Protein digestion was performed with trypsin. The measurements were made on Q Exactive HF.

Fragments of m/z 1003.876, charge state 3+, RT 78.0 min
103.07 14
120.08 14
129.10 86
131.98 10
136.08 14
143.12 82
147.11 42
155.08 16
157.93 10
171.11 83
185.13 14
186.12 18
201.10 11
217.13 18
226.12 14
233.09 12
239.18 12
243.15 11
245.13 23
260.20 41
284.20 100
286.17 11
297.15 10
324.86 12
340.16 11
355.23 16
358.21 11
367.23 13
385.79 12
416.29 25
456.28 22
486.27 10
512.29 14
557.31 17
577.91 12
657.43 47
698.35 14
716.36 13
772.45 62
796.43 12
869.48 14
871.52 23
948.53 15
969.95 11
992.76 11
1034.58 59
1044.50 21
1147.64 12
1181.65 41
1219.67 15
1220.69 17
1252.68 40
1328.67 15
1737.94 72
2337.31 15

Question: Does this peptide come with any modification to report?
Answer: No, nothing to report.

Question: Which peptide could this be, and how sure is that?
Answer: AVLATMESLNGGKPFLQAFYVDLQGVIK, probability 0.99

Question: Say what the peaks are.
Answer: F immonium (120.08), y1-H2O (129.10), Y immonium (136.08), a2 (143.12), y1 (147.11), b2 (171.11), LA internal (185.13), GK internal (186.12), PF-CO internal (217.13), TM internal (233.09), PF internal (245.13), y2 (260.20), b3 (284.20), LAT internal (286.17), b4 (355.23), PFL internal (358.21), y4 (416.29), b5 (456.28), PFLQA internal (557.31), y6 (657.43), b7-H2O (698.35), b7 (716.36), y7 (772.45), y15 2+ (869.48), y8 (871.52), y9 (1034.58), y21 2+ (1147.64), y10 (1181.65), y11 (1252.68), y15 (1737.94)